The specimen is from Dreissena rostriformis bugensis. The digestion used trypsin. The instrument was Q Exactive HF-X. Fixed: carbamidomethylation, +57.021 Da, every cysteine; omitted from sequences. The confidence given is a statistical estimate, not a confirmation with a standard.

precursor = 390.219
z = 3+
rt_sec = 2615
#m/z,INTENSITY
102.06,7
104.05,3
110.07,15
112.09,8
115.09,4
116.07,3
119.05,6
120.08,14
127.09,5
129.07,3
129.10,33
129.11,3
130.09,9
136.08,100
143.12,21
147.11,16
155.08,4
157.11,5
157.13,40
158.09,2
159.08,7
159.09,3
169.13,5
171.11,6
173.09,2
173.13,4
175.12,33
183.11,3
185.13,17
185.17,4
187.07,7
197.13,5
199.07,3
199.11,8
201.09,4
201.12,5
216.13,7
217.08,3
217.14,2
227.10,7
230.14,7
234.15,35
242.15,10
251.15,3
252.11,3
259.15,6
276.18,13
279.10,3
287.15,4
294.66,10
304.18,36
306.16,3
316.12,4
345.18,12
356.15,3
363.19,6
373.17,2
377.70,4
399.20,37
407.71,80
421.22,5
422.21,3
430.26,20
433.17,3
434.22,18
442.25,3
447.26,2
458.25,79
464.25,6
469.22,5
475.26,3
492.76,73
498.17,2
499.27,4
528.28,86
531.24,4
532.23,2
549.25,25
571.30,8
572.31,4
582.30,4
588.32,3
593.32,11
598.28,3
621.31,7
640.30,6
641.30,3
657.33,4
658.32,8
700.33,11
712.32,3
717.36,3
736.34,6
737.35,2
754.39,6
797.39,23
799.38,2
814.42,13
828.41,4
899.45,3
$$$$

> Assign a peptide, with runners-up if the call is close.
LAGLPEEQRR - 99%

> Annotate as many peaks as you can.
y9++ (528.28), y6++ (407.71), y8++ (492.76), a2 (157.13), y6-NH3++ (399.20), y1 (175.12), y6-NH3 (797.39), b2 (185.13), y6 (814.42), y5-NH3 (700.33), y4++ (294.66), b3 (242.15), y4-NH3 (571.30), imm. R-NH3 (112.09), y3++ (230.14), imm. E (102.06), internal PEEQR (640.30), y7++ (464.25), y1-H2O (157.11), internal PEE (356.15), imm. R (129.11), y5 (717.36), y3-NH3 (442.25), y4 (588.32), y1-NH3 (158.09)
Likely interfering peptide: RFPGYDAESK [z=3] - y1 (147.11), y2 (234.15), b2 (304.18), y3 (363.19), y4 (434.22), b4 (458.25), y5 (549.25), b5 (621.31), y6 (712.32), b6 (736.34)